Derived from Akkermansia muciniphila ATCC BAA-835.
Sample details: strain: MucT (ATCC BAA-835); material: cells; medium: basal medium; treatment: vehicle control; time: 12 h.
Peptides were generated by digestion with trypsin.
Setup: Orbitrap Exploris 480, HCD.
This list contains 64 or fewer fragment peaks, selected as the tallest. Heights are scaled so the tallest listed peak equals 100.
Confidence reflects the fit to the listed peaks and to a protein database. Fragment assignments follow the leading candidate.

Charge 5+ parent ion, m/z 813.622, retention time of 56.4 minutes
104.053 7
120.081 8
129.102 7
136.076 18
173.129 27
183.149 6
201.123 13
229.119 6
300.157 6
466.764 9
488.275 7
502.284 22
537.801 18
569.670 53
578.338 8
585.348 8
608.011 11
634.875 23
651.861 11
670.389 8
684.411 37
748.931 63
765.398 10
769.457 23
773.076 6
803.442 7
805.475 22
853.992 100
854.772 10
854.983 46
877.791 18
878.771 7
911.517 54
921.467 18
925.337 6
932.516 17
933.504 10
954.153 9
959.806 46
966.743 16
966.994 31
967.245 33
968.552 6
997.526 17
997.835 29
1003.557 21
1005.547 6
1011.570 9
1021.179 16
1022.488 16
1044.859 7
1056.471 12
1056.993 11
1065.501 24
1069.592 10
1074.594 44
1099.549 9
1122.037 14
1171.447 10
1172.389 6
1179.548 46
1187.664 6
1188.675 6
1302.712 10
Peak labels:
585.348: y5
578.338: y10^2+
634.875: y11^2+ +I
684.411: y12^2+ +V
748.931: y13^2+ +E
805.475: y14^2+ +L
853.992: y15^2+ +P
569.670: y15^3+
911.517: y16^2+ +D
608.011: y16^3+
1011.570: y18^2+ +SI
877.791: y24^3+
921.467: y25^3+ +M
959.806: y26^3+ +D
1021.179: y28^3+ +AI
1044.859: y29^3+ +A
201.123: b2 +SL
670.389: b6
769.457: b7 +V
932.516: b8 +Y
466.764: b8^2+
1003.557: b9 +A
502.284: b9^2+
1074.594: b10 +A
537.801: b10^2+
1302.712: b12 +ID
651.861: b12^2+
1065.501: b20^2+
1122.037: b21^2+ +I
1179.548: b22^2+ +D
173.129: a2
229.119: ID internal
300.157: AID internal
104.053: imm M
136.076: imm Y
Leading candidate: SLAERIVYAAIDMANEGTDSIDPLEVITRAIENAKPR with a sodium ion in place of a proton (+21.982 Da); the site is not settled (90%)
Protein: Small ribosomal subunit protein uS7 (rpsG, B2UMU3)
Location: 37-73
Species: Akkermansia muciniphila
Neutral mass: 4063.074 Da